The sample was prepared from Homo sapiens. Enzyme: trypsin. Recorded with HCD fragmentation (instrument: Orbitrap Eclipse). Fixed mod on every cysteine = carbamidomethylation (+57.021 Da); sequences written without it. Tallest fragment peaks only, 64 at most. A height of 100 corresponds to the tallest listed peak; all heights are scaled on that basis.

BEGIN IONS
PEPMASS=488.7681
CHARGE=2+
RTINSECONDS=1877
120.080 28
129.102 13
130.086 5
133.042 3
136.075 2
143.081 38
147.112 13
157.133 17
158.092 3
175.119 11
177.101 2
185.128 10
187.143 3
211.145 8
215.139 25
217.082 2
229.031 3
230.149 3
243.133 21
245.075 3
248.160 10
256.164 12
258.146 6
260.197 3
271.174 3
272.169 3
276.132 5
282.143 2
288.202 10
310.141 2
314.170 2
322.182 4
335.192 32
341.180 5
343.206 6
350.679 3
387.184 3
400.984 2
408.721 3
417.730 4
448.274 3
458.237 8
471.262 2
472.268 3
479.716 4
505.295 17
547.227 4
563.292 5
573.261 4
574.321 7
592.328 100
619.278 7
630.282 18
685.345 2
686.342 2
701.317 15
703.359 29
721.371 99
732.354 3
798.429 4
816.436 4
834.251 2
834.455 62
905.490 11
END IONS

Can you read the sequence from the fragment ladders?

The precursor has m/z 488.7681 and charge 2+, which gives a neutral mass of 975.522 Da.

y series, C-terminal residue first, counted from water plus a proton (19.018):
y1 147.112: +128.094 = K
y2 248.160: +101.048 = T
y3 335.192: +87.032 = S
y4 448.274: +113.082 = L/I
y5 505.295: +57.021 = G
y6 592.328: +87.033 = S
y7 721.371: +129.043 = E
y8 834.455: +113.084 = L/I
y9 905.490: +71.035 = A
End of the y ladder to MH+: 71.04 = A

b ladder from the N-terminus, baseline proton = 1.007:
b2 143.081: +142.074 = perhaps A + A
b3 256.164: +113.083 = L/I

Result: AALESGISTK, 975.524 Da (calculated). The steps do not tell L from I, so the letters chosen there are not shown by the ladders.

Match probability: 0.99
Peak identities: 592.328 y6 | 721.371 y7 | 834.455 y8 | 143.081 b2 | 335.192 y3 | 703.359 y7-H2O | 215.139 internal-LE-CO | 243.133 internal-LE | 505.295 y5 | 157.133 internal-AL-CO | 147.112 y1 | 129.102 y1-H2O | 256.164 b3 | 905.490 y9 | 248.160 y2 | 185.128 internal-AL | 574.321 y6-H2O | 258.146 internal-SGI | 130.086 y1-NH3 | 816.436 y8-H2O | 417.730 y8²⁺ | 448.274 y4 | 387.184 internal-LESG | 230.149 y2-H2O | 408.721 y8-H2O²⁺ | 314.170 internal-ALE | 217.082 internal-ES